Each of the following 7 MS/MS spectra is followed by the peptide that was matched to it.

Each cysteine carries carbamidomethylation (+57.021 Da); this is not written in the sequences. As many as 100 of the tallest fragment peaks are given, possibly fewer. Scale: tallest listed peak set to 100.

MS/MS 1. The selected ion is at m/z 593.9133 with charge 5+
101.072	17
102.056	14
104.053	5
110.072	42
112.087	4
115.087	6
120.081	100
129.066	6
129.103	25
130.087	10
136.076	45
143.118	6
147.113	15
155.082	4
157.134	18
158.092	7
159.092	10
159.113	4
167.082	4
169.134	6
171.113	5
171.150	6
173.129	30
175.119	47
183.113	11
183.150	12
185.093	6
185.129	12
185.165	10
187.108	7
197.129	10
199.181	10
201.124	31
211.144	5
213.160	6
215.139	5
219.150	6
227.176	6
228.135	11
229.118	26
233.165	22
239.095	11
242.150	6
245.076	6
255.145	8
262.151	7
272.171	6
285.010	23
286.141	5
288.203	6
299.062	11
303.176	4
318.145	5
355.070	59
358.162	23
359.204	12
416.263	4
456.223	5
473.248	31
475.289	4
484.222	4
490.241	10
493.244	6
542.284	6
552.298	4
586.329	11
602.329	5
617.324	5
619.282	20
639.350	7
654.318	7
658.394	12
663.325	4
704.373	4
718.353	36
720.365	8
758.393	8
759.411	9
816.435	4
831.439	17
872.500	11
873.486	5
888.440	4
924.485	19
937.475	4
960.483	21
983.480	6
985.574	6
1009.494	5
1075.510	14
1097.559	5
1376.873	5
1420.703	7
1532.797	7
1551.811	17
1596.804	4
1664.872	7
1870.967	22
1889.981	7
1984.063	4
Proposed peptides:
1) LAALHHNHDQSTIILHSIYSQLNSPR, strong
Chemical formula: C130H205N41O39
Cleavages seen: 10 of 25
Source protein: CS domain-containing protein (Tb11.01.3290, Q383D2)
Measured neutral mass: 2964.530 Da
Interpreted peaks: 101.07 -> imm(Q) | 110.07 -> imm(H) | 112.09 -> imm(R-NH3) | 136.08 -> imm(Y) | 157.13 -> a2 | 158.09 -> y1-NH3 | 175.12 -> y1 | 185.13 -> b2 | 255.15 -> y2-NH3 | 272.17 -> y2 | 359.20 -> y3 | 456.22 -> y4-NH3 | 473.25 -> y4 | 586.33 -> y5 | 654.32 -> b12-H2O^2 | 663.33 -> b12^2 | 1009.49 -> b9 | 1420.70 -> b13-H2O | 1551.81 -> b14 | 1664.87 -> b15 | 1870.97 -> b17-H2O | 1984.06 -> b18-H2O

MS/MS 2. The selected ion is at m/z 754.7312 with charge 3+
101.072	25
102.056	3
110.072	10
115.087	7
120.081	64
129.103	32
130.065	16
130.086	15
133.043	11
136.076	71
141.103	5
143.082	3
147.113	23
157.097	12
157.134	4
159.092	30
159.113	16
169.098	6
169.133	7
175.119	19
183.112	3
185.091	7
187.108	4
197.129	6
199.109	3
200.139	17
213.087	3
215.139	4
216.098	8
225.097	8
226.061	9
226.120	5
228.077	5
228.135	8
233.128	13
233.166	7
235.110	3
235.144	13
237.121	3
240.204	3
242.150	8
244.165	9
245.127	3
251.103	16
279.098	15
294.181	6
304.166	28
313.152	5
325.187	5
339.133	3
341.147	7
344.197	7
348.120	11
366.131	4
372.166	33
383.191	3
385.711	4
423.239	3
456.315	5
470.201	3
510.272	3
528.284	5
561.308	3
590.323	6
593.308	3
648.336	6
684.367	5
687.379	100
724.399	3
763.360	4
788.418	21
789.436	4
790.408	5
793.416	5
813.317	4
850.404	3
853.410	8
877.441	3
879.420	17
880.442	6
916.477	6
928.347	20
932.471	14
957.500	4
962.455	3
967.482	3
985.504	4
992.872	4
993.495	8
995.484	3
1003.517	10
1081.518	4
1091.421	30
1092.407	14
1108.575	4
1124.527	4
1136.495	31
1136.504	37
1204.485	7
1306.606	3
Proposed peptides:
1) VYSPPVFSPVSVSQTPGSAVTR, strong
Chemical formula: C102H160N26O32
Cleavages seen: 8 of 21
Source protein: LRRK2 ARM repeat domain-containing protein (Tb06.4M18.580, Q584T5)
Measured neutral mass: 2261.172 Da
Interpreted peaks: 101.07 -> imm(Q) | 120.08 -> imm(F) | 136.08 -> imm(Y) | 175.12 -> y1 | 216.10 -> int(GSA) | 235.14 -> a2 | 245.13 -> b2-H2O | 294.18 -> int(PPV) | 344.20 -> y7^2 | 385.71 -> y8-H2O^2 | 590.32 -> y6 | 684.37 -> y14-H2O^2 | 687.38 -> y7 | 788.42 -> y8 | 790.41 -> b7 | 877.44 -> b8 | 916.48 -> y9 | 985.50 -> y10-H2O | 1003.52 -> y10

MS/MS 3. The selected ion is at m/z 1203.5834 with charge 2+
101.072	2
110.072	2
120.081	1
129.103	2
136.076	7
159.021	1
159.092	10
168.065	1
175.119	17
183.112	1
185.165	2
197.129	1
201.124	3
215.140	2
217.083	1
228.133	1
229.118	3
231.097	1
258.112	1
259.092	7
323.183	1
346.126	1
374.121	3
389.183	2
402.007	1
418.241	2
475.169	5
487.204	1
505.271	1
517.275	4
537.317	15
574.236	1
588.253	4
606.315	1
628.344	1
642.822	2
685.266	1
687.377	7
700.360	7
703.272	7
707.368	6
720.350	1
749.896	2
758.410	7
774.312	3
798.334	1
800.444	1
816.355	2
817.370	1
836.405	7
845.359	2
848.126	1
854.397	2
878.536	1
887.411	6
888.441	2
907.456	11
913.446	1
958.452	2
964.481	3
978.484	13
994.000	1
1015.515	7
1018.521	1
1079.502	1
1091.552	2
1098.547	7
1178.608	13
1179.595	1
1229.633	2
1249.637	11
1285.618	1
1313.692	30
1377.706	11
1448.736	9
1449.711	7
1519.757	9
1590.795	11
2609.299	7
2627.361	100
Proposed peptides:
1) DITDEEIAAAQASLAAETTSSGVR, very strong
Chemical formula: C98H164N28O42
Cleavages seen: 18 of 23
Source protein: Nucleosome assembly protein-like protein (Tb09.160.4240, Q38EY2)
Measured neutral mass: 2405.152 Da
Interpreted peaks: 101.07 -> imm(Q) | 175.12 -> y1 | 201.12 -> a2 | 229.12 -> b2 | 346.13 -> int(TDE) | 374.12 -> int(DEE) | 418.24 -> y4 | 475.17 -> int(TDEE) | 487.20 -> int(DEEI) | 505.27 -> y5 | 574.24 -> b5 | 606.32 -> y6 | 685.27 -> b6-H2O | 703.27 -> b6 | 707.37 -> y7 | 816.36 -> b7 | 836.41 -> y8 | 887.41 -> b8 | 907.46 -> y9 | 958.45 -> b9 | 978.48 -> y10 | 1091.55 -> y11 | 1178.61 -> y12 | 1249.64 -> y13 | 1377.71 -> y14 | 1448.74 -> y15 | 1519.76 -> y16 | 1590.80 -> y17

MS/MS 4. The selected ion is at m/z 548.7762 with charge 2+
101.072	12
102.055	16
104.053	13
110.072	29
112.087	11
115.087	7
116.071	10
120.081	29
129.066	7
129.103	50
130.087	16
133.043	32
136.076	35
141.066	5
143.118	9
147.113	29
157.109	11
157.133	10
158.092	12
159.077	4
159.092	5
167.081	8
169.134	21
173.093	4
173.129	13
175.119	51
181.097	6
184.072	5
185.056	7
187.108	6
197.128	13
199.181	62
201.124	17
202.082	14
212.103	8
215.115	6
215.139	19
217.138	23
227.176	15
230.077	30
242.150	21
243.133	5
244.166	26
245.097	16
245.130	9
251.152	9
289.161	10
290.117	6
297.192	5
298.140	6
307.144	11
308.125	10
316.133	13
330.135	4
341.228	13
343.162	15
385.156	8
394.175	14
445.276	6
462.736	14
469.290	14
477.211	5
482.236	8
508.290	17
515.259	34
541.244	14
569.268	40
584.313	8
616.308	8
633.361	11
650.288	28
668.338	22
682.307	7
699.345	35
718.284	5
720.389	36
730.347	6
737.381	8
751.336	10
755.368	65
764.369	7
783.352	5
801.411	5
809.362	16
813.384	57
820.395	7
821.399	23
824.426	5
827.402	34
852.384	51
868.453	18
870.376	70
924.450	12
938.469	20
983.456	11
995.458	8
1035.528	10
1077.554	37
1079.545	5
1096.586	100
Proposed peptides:
1) LISNQFSCK, very strong
Chemical formula: C47H77N13O15S
Cleavages seen: 7 of 8
Source protein: Uncharacterized protein (Tb11.02.4290, Q385C6)
Measured neutral mass: 1095.538 Da
Interpreted peaks: 101.07 -> imm(Q) | 120.08 -> imm(F) | 129.10 -> y1-H2O | 130.09 -> y1-NH3 | 133.04 -> imm(C(cam)) | 147.11 -> y1 | 199.18 -> a2 | 227.18 -> b2 | 290.12 -> y2-NH3 | 307.14 -> y2 | 394.18 -> y3 | 541.24 -> y4 | 783.35 -> y6 | 870.38 -> y7 | 983.46 -> y8

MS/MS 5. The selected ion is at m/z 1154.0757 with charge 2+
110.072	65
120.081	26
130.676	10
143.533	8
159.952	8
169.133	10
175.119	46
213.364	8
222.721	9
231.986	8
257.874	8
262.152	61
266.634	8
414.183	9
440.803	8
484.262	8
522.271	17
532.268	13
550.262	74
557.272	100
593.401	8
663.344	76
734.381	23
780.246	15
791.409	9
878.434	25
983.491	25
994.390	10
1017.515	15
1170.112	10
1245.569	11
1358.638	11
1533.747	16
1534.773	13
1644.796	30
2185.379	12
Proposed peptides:
1) [Gln->pyro-Glu]-QTISHLAGSALFDSATSFAMIR, strong
Chemical formula: C102H159N27O32S
Cleavages seen: 8 of 21
Source protein: Succinyl-CoA:3-ketoacid-coenzyme A transferase (Tb11.02.0290, Q386P1)
Measured neutral mass: 2306.137 Da
Interpreted peaks: 110.07 -> imm(H) | 120.08 -> imm(F) | 175.12 -> y1 | 550.26 -> b5 | 663.34 -> b6 | 734.38 -> b7 | 791.41 -> b8 | 878.43 -> b9 | 983.49 -> y9 | 1245.57 -> y11 | 1644.80 -> y16

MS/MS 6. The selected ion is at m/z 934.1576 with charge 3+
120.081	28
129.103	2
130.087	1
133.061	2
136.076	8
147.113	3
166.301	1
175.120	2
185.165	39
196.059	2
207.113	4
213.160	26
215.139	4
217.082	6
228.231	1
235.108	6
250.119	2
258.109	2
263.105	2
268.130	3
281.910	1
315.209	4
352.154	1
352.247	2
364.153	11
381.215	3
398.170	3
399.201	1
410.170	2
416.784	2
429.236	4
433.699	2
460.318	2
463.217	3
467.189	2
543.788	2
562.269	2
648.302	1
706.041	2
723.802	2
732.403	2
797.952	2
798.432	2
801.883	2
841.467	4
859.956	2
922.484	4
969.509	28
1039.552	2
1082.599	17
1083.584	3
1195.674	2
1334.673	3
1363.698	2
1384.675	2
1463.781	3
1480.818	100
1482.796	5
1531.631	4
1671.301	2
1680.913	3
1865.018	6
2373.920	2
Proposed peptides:
1) VITDFFSFYSLPSTIIGNSNHSLLK, very strong
Chemical formula: C131H198N30O38
Cleavages seen: 11 of 24
Source protein: Glycylpeptide N-tetradecanoyltransferase (Tb10.61.2550, Q388H8)
Measured neutral mass: 2799.451 Da
Interpreted peaks: 120.08 -> imm(F) | 129.10 -> y1-H2O | 130.09 -> y1-NH3 | 136.08 -> imm(Y) | 147.11 -> y1 | 185.17 -> a2 | 207.11 -> int(FS-CO) | 213.16 -> b2 | 215.14 -> int(IT) | 217.08 -> int(TD) | 235.11 -> int(FS) | 263.11 -> int(DF) | 364.15 -> int(TDF) | 398.17 -> int(SFY) | 410.17 -> int(DFF) | 429.24 -> b4 | 460.32 -> y4 | 732.40 -> y14-NH3^2 | 922.48 -> y17^2 | 969.51 -> y9 | 1039.55 -> y19^2 | 1082.60 -> y10 | 1195.67 -> y11 | 1463.78 -> y14-NH3 | 1480.82 -> y14 | 1680.91 -> y16

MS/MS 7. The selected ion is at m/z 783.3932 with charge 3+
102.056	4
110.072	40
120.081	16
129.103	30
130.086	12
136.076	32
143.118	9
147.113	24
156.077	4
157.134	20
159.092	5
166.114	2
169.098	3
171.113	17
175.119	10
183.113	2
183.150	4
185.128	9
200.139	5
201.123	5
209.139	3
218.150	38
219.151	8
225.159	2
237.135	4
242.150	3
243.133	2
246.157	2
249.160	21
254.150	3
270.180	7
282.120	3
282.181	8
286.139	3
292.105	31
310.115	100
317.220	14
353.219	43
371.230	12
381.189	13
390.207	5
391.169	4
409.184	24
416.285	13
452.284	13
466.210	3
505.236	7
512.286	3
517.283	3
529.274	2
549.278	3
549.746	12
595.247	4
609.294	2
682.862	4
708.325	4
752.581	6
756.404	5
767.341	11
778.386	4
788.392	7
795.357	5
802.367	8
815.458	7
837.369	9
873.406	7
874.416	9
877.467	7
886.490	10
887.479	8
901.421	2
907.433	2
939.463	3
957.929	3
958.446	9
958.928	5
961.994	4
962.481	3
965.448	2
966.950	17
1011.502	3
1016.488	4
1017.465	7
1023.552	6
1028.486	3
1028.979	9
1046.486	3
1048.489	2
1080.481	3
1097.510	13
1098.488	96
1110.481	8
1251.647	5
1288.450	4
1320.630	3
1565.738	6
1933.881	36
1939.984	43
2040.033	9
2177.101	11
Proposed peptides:
1) GDHVGELEFLNNHANVADVVAK, very strong
Chemical formula: C102H158N30O34
Cleavages seen: 15 of 21
Source protein: Protein kinase A regulatory subunit (Tb11.02.2210, Q385V6)
Measured neutral mass: 2347.158 Da
Interpreted peaks: 102.06 -> imm(E) | 110.07 -> imm(H) | 120.08 -> imm(F) | 129.10 -> y1-H2O | 130.09 -> y1-NH3 | 143.12 -> int(VA-CO) | 147.11 -> y1 | 171.11 -> int(VA) | 200.14 -> y2-H2O | 201.12 -> y2-NH3 | 209.14 -> int(HV-CO) | 218.15 -> y2 | 219.15 -> y2+i | 237.14 -> int(HV) | 243.13 -> int(EL) | 270.18 -> int(VVA) | 282.12 -> a3 | 286.14 -> int(VGE) | 292.11 -> b3-H2O | 310.12 -> b3 | 317.22 -> y3 | 381.19 -> a4 | 391.17 -> b4-H2O | 409.18 -> b4 | 416.29 -> y4 | 466.21 -> b5 | 512.29 -> y10^2 | 595.25 -> b6 | 682.86 -> y13^2 | 708.33 -> b7 | 756.40 -> y14^2 | 815.46 -> y8 | 837.37 -> b8 | 877.47 -> y16^2 | 886.49 -> y9 | 957.93 -> b18-H2O^2 | 958.45 -> b18-NH3^2 | 961.99 -> y18-NH3^2 | 966.95 -> b18^2 | 1011.50 -> y19-NH3^2 | 1016.49 -> b19^2 | 1023.55 -> y10 | 1097.51 -> b10 | 1251.65 -> y12 | 1939.98 -> y18

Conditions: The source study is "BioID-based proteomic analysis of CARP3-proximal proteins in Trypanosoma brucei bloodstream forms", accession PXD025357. Sampled organism(s): Trypanosoma brucei. BioID streptavidin enrichment; short SDS-PAGE single band, reduction, alkylation, in-gel trypsin digest; nanoLC C18 108 min gradient on Q Exactive, positive mode, top-12 data-dependent HCD. The enzyme used for digestion was trypsin. Instrument | Q Exactive. Fragments with a clear isotope pattern were recalculated as singly charged ions.